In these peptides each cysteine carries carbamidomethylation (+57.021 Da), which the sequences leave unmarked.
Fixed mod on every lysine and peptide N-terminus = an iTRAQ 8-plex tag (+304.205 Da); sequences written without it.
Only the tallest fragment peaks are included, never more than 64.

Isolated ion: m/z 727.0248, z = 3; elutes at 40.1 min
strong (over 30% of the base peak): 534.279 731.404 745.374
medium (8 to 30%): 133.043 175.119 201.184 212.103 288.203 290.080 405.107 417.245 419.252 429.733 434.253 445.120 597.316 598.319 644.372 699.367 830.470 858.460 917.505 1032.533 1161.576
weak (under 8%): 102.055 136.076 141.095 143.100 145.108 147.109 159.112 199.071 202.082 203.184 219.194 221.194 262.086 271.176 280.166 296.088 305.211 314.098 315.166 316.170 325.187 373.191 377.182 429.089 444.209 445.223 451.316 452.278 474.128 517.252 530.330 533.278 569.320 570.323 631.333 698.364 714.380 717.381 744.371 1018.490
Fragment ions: 175.119 = y1 +R, 288.203 = y2 +L, 417.245 = y3 +E, 530.330 = y4 +L, 644.372 = y5 +N, 731.404 = y6 +S, 830.470 = y7 +V, 917.505 = y8 +S, 1032.533 = y9 +D, 1161.576 = y10 +E, 419.252 = b1 +N, 534.279 = b2 +D, 631.333 = b3 +P, 745.374 = b4 +N, 858.460 = b5 +L, 1018.490 = b6 +C, 271.176 = y2-NH3, 714.380 = y6-NH3, 517.252 = b2-NH3, 717.381 = a4, 202.082 = int(SN), 212.103 = int(PN), 262.086 = int(CE-CO), 290.080 = int(CE), 315.166 = int(SNL), 325.187 = int(PNL), 405.107 = int(CED), 444.209 = int(SNLE), 102.055 = imm(E), 133.043 = imm(C(cam)), 305.211 = cleaved tag
Proposed peptide: NDPNLCEDSVSNLELR 99%
Mods: only the fixed ones | Calculated monoisotopic mass: 2178.0530 Da | Bonds covered: 15 of 15 | Stretches of unproven order: none

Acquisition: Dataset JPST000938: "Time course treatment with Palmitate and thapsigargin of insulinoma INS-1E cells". Sample species: Rattus rattus. The sample: material: INS-1E insulinoma cells; strain: INS-1E. Digest: trypsin. MS/MS on LTQ Orbitrap Velos, fragmentation by HCD.